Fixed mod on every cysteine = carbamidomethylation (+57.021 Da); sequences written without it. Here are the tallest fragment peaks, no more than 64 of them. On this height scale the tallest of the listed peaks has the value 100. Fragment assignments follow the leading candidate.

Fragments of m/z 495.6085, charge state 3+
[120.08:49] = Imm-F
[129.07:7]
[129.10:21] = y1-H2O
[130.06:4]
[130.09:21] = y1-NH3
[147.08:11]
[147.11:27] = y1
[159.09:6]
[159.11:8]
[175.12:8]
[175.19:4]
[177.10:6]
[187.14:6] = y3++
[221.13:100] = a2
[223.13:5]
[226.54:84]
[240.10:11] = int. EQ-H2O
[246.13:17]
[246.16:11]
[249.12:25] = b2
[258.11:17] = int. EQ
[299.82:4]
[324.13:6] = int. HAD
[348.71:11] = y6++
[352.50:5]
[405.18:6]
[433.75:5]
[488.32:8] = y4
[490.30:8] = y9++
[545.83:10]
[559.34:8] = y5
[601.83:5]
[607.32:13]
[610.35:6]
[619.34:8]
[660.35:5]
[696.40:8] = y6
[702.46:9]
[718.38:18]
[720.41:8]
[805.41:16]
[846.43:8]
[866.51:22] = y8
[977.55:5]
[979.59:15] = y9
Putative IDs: {"TFEQLGLHADLLK": "99%"}
Monoisotopic mass: 1483.8035 Da
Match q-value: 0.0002
Residues whose order the peaks leave open: T1-F2, E3-Q4, G6-L7

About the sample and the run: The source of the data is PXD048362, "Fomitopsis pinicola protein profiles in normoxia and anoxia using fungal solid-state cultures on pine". The biological source of the sample is Fomitopsis pinicola. Proteins were proteolysed with trypsin. Data acquired on Orbitrap Exploris 480.